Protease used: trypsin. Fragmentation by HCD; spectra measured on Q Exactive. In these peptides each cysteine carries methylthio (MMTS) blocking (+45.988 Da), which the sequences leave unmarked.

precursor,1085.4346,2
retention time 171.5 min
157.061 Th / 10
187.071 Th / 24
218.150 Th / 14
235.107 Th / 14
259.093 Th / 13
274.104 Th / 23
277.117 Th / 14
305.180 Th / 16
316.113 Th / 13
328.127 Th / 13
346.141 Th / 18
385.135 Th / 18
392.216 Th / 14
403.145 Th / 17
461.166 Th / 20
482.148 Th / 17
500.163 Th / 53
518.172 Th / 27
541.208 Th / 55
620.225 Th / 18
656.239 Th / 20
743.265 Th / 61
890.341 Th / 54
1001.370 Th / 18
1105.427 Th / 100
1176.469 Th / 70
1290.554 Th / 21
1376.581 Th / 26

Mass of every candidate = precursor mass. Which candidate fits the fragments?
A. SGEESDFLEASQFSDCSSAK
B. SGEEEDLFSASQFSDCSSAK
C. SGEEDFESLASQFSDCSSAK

Answer: C
Series b and y, matched ions: 11 for A, 11 for B and 13 for C.

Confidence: 0.99
Fragment annotation: 187.071 (int. GE), 218.150 (y2), 235.107 (int. FS), 259.093 (int. EE), 274.104 (b3), 277.117 (int. FE), 305.180 (y3), 316.113 (int. GEE), 385.135 (b4-18), 392.216 (y4), 403.145 (b4), 500.163 (b5-18), 518.172 (b5), 541.208 (y5), 656.239 (y6), 743.265 (y7), 890.341 (y8), 1001.370 (y9-17), 1105.427 (y10), 1176.469 (y11), 1376.581 (y13)